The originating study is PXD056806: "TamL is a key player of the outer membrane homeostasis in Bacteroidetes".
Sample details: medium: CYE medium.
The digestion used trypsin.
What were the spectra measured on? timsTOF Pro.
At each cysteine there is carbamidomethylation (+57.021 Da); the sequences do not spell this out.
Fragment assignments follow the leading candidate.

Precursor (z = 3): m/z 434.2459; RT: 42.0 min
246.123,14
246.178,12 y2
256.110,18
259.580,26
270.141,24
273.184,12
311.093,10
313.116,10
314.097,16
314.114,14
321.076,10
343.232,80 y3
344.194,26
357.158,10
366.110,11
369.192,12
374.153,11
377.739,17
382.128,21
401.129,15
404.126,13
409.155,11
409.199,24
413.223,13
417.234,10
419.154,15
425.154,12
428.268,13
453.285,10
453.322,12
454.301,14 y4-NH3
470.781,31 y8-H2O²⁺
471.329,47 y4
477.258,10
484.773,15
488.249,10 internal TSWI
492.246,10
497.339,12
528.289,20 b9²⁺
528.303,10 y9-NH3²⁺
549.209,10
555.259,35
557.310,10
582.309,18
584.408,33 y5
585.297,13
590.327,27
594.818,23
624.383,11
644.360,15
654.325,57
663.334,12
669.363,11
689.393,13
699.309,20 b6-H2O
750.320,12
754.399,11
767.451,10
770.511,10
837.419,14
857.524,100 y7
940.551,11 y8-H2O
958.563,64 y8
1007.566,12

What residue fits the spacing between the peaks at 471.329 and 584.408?
A gap of 113.079 fits leucine or isoleucine (L/I), residue mass 113.084.

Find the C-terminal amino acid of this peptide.
K, that is, lysine.

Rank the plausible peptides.
- IDNTSWIKPVK (firm)

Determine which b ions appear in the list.
b9.